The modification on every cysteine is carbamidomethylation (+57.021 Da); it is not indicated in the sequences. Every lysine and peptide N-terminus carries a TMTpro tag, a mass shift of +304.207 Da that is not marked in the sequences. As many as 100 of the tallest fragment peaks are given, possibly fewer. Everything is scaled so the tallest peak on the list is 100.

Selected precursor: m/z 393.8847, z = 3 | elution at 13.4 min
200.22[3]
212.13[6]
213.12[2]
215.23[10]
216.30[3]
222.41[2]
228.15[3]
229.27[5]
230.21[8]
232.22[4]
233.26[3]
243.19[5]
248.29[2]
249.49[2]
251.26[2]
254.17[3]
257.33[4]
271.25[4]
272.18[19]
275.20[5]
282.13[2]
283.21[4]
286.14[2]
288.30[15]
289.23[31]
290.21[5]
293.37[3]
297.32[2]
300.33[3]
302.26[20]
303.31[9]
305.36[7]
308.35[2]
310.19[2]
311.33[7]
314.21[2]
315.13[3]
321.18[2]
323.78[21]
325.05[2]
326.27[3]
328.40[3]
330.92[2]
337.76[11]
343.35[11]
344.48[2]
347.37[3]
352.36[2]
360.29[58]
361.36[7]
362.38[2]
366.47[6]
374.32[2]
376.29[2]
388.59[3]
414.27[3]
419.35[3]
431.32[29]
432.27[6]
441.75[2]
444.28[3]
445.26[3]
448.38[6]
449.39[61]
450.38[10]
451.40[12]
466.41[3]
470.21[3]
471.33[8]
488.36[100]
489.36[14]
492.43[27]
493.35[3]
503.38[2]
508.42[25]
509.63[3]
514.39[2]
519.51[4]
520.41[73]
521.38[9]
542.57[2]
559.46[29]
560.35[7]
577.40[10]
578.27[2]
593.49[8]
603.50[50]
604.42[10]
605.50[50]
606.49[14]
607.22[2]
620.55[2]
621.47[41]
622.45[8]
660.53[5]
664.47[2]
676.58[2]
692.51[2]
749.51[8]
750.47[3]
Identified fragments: y2-NH3 (215.23), y2 (232.22), y3-NH3 (272.18), y3 (289.23), b5-H2O 2+ (337.76), y4 (360.29), y4 iso1 (361.36), y5 (431.32), y5 iso1 (432.27), b2 (449.39), b2 iso1 (450.38), y6 (488.36), y6 iso1 (489.36), a3 (492.43), b3 (520.41), b3 iso1 (521.38), y7 (559.46), y7 iso1 (560.35), a4 (593.49), b4-H2O (603.50), b4-H2O iso1 (604.42), b4 (621.47), b4 iso1 (622.45), y8 (660.53), b5 (692.51), b6 (749.51), b6 iso1 (750.47)
ID: SGATAGAAGGR - 0.99
Modified residues: only the fixed ones; Molecular formula: C41[13C]7H83N15[15N]2O17; Calculated monoisotopic mass: 1178.6328 Da; Mass error: -0.5 ppm; Precursor neutral mass: 1178.632 Da

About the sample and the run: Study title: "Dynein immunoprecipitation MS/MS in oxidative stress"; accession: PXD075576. The sample under study is from Homo sapiens. The proteins were cleaved with trypsin. MS instrument: Orbitrap Eclipse | fragmentation: HCD. Fragment m/z values are accurate only to about 0.5.